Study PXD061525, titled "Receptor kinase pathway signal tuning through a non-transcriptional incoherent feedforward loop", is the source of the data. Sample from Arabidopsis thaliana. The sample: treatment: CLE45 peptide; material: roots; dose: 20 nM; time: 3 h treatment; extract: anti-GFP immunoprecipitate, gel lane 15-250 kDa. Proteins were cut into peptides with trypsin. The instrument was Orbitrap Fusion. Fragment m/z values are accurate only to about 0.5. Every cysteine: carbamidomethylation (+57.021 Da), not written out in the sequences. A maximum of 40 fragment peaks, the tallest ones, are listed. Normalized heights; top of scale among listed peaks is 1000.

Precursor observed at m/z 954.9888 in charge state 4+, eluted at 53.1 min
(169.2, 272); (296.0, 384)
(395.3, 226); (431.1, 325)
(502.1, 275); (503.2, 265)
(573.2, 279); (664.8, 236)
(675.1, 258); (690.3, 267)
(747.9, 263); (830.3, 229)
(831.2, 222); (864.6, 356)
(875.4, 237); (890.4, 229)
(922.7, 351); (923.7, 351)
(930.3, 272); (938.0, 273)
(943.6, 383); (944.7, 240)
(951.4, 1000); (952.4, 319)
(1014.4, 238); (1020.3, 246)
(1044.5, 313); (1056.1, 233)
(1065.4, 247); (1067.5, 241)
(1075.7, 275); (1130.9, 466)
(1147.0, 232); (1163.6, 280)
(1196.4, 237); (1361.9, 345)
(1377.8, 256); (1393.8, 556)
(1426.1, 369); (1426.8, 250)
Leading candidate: [Acetyl]-SGDEAAPVVVPPPVAEPAAIPEDM[Oxidation]DLM[Oxidation]TALELTLRK
Certainty: about even
Observed mass: 3815.926 Da
Annotated peaks:
  943.6 y8+
  1044.5 y9+ +T
  1130.9 y20++
  1426.1 y26++
  431.1 b4+
  502.1 b5+ +A
  573.2 b6+ +A
  944.7 y8+ isotope